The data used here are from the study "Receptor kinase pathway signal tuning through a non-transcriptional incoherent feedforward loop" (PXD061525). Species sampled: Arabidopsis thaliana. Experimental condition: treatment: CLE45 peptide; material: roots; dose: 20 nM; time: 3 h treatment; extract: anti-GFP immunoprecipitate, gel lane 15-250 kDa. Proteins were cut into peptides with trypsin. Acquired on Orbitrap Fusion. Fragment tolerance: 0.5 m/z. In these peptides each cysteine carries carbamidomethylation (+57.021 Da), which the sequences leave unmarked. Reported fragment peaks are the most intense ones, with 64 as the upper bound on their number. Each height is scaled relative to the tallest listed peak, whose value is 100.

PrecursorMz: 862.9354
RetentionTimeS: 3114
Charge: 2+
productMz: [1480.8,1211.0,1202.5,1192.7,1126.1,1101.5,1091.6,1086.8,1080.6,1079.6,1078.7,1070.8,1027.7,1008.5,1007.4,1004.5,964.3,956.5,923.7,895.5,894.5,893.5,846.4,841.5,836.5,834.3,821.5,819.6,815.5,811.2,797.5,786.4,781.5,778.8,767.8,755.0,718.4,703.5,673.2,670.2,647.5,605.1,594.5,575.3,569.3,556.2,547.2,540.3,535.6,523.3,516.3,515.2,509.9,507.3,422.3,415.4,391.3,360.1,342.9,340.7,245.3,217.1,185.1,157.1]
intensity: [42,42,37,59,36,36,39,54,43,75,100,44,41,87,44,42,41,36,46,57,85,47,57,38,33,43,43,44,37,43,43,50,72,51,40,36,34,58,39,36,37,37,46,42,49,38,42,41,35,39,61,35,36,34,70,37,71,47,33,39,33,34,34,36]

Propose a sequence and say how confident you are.
LMECLAILEETFQK (high, 98%)

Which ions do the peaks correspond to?
422.3 = y3 +FQK, 523.3 = y4 +T, 781.5 = y6 +EE, 894.5 = y7 +L, 1007.4 = y8 +I, 1078.7 = y9 +A, 1480.8 = y12 +ECL, 245.3 = b2 +LM, 718.4 = b6, 1202.5 = b10, 516.3 = b4-H2O, 217.1 = a2, 895.5 = y7 13C, 1079.6 = y9 13C

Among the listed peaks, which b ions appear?
b2, b6 and b10.

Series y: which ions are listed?
y3, y4, y6, y7, y8, y9 and y12.